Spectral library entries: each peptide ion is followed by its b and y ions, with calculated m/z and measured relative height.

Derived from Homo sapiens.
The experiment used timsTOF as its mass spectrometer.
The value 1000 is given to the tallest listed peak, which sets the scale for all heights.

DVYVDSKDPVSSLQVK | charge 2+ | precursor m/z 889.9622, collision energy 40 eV
374.24:265 "y(3)"
378.17:1000 "b(3)"
477.23:593 "b(4)"
574.36:947 "y(5)"
592.26:770 "b(5)"
661.39:531 "y(6)"
679.29:682 "b(6)"
857.51:699 "y(8)"
922.42:496 "b(8)"
972.54:389 "y(9)"
1187.66:620 "y(11)"
1533.74:611 "b(14)"

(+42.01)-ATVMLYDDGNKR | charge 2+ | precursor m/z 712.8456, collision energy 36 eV
303.21:724 "y(2)"
314.17:581 "b(3)"
445.21:286 "b(4)"
474.28:522 "y(4)"
558.30:650 "b(5)"
589.31:369 "y(5)"
704.33:517 "y(6)"
867.40:1000 "y(7)"
980.48:483 "y(8)"
1111.52:281 "y(9)"
1210.59:655 "y(10)"

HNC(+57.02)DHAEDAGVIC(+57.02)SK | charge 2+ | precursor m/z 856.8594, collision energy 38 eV
234.14:642 "y(2)"
394.18:745 "y(3)"
412.14:309 "b(3)"
507.26:348 "y(4)"
527.17:500 "b(4)"
663.35:309 "y(6)"
664.23:279 "b(5)"
734.39:877 "y(7)"
735.26:613 "b(6)"
849.41:216 "y(8)"
864.31:235 "b(7)"
979.33:1000 "b(8)"
1049.49:338 "y(10)"
1050.37:270 "b(9)"
1107.39:353 "b(10)"
1186.55:279 "y(11)"
1206.46:221 "b(11)"
1319.54:255 "b(12)"
1461.61:265 "y(13)"
1479.57:338 "b(13)"